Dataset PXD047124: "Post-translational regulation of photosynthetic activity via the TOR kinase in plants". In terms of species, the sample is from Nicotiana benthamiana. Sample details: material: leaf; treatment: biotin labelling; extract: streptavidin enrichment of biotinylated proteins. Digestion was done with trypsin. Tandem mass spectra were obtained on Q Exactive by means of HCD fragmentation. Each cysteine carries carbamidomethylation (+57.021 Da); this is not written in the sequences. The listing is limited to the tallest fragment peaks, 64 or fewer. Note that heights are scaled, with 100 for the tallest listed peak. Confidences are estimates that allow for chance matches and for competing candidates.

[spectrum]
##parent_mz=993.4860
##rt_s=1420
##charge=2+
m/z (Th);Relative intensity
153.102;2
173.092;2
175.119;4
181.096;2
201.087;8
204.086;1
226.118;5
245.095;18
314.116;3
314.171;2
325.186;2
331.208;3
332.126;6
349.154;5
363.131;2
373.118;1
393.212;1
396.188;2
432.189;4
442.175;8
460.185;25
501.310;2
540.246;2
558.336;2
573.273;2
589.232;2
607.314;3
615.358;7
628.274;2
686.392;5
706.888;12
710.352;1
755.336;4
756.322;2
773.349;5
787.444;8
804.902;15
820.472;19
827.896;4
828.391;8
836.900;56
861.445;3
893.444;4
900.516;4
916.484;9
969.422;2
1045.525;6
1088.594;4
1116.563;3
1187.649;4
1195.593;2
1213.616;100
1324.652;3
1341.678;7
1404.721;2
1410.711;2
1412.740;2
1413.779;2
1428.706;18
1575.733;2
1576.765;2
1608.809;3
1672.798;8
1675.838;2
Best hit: EALPM(ox)SQPAEETAGGGLGVR
Confidence in the match: confident
Lower-ranked matches: n/a
Calculated mass: 1984.9524 Da
Protein match: Uncharacterized protein (LOC107789581, A0A1S3ZRB7)
Protein positions: 12-31
Precursor neutral mass: 1984.957 Da
Stretches of unproven order: E1-A2, G16-L17, G18-V19
Peak assignments:
| m/z | ion |
|---|---|
| 175.119 | y1 |
| 331.208 | y3 |
| 501.310 | y5 |
| 558.336 | y6 |
| 615.358 | y7 |
| 686.392 | y8 |
| 787.444 | y9 |
| 916.484 | y10 |
| 1045.525 | y11 |
| 1116.563 | y12 |
| 1213.616 | y13 |
| 607.314 | y13 2+ |
| 1341.678 | y14 |
| 1428.706 | y15 |
| 1575.733 | y16 |
| 1672.798 | y17 |
| 836.900 | y17 2+ |
| 893.444 | y18 2+ |
| 201.087 | b2 |
| 314.171 | b3 |
| 773.349 | b7 |
| 1324.652 | y14-NH3 |
| 804.902 | y17-CH4SO 2+ |
| 827.896 | y17-H2O 2+ |
| 828.391 | y17-NH3 2+ |
| 861.445 | y18-CH4SO 2+ |
| 393.212 | b4-H2O |
| 540.246 | b5-H2O |
| 755.336 | b7-H2O |
| 756.322 | b7-NH3 |
| 173.092 | a2 |
| 226.118 | QP internal |
| 245.095 | PM(ox) internal |
| 314.116 | PM(ox)S-H2O internal |
| 332.126 | PM(ox)S internal |
| 363.131 | M(ox)SQ internal |
| 460.185 | PM(ox)SQ internal |
| 628.274 | PM(ox)SQPA internal |